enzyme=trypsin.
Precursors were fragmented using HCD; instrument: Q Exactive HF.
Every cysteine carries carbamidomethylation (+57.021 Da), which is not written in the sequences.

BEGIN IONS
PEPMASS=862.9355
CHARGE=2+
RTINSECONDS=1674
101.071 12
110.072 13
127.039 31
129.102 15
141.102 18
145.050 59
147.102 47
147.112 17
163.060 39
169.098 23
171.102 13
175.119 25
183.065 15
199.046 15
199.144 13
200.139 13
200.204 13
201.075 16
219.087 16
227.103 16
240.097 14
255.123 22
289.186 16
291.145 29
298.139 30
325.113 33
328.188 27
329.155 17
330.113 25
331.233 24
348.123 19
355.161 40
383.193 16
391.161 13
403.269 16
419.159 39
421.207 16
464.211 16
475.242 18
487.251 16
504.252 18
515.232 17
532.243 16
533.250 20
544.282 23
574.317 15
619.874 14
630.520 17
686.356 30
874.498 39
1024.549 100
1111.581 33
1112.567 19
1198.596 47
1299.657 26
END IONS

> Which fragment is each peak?
175.119 is y1 +R, 544.282 is y6, 686.356 is y8 +AA, 1024.549 is y12, 1111.581 is y13 +S, 1299.657 is y15 +TS, 169.098 is b2 +AP, 298.139 is b3 +E, 141.102 is a2, 355.161 is int. PEQ, 101.071 is imm Q

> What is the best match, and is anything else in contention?
APEQTSSPAAVAAGPAGSR, almost certain